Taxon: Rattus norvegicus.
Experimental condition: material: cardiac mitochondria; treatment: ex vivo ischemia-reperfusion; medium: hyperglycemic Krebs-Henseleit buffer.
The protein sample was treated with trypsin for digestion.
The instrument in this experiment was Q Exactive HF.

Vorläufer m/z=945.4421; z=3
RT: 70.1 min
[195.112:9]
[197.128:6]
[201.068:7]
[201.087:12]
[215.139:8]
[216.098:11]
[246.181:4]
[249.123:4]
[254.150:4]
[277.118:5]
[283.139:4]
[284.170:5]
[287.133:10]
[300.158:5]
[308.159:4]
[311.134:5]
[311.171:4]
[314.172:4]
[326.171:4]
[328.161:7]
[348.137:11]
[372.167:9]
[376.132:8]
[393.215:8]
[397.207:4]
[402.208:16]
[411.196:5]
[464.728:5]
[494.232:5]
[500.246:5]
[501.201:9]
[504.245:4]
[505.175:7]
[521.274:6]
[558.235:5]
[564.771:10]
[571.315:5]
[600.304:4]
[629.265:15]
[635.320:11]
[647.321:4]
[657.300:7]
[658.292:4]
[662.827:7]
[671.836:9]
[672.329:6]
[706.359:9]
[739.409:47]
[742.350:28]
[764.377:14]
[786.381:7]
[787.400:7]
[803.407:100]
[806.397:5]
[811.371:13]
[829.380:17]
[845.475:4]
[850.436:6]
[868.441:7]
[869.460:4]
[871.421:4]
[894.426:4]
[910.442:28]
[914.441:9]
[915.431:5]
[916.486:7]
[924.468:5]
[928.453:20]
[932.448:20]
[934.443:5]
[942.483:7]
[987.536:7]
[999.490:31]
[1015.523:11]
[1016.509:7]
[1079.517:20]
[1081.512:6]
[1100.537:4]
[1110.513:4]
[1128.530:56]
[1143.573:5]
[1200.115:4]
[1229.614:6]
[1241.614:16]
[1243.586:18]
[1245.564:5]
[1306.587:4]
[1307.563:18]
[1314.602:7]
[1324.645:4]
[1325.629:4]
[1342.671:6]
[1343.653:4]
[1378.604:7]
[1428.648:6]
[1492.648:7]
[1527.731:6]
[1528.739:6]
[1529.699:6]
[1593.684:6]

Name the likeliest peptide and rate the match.
AYHEQLSVAEITNAC[+125.0477]FEPANQM[+15.9949]VK
Match probability: 99%

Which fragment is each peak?
803.407 = y7; 1128.530 = b10; 739.409 = y7-CH4SO; 999.490 = b9; 742.350 = b6; 910.442 = b8-H2O; 1079.517 = y9; 928.453 = b8; 932.448 = y8; 1307.563 = y10; 829.380 = b7; 402.208 = y7^2; 1241.614 = b11; 629.265 = b5; 764.377 = b14^2; 811.371 = b7-H2O; 201.087 = internal AE; 635.320 = y5; 1015.523 = y9-CH4SO; 348.137 = internal C[+125.0477]F-CO; 216.098 = internal TN; 564.771 = b10^2; 287.133 = internal TNA; 372.167 = b3; 914.441 = y8-H2O; 706.359 = y6; 501.201 = b4; 671.836 = b12^2; 393.215 = y3; 215.139 = internal IT; 376.132 = internal C[+125.0477]F; 505.175 = internal C[+125.0477]FE; 786.381 = y7-NH3; 1378.604 = y11; 1492.648 = y12; 657.300 = internal PANQM[+15.9949]V; 662.827 = b12-H2O^2; 1528.739 = b14 iso1; 1342.671 = b12; 521.274 = y4; 197.128 = internal IT-H2O; 1428.648 = y12-CH4SO; 1527.731 = b14; 1529.699 = y13-CH4SO; 1593.684 = y13; 300.158 = internal VAE; 915.431 = y8-NH3; 558.235 = internal PANQM[+15.9949]; 500.246 = b9^2; 571.315 = y5-CH4SO; 411.196 = internal PANQ; 464.728 = b8^2; 277.118 = internal FE; 246.181 = y2; 1110.513 = b10-H2O; 283.139 = internal PAN; 314.172 = internal AEI; 1325.629 = b12-NH3; 504.245 = y4-NH3; 249.123 = internal FE-CO; 1100.537 = a10; 1324.645 = b12-H2O

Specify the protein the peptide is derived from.
Tubulin alpha-1A chain (Tuba1a, P68370), residues 281 to 304; the same sequence is also encoded elsewhere (other genes: 8).

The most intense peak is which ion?
For m/z 803.407, the assignment is y7: the last 7 residues (PANQMVK), charge 1+.

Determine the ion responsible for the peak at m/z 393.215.
m/z 393.215 is identified as y3, representing the last 3 residues (MVK), charge 1+.

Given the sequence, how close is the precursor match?
Referenced to the computed m/z of 945.4423, the error is -0.2 ppm.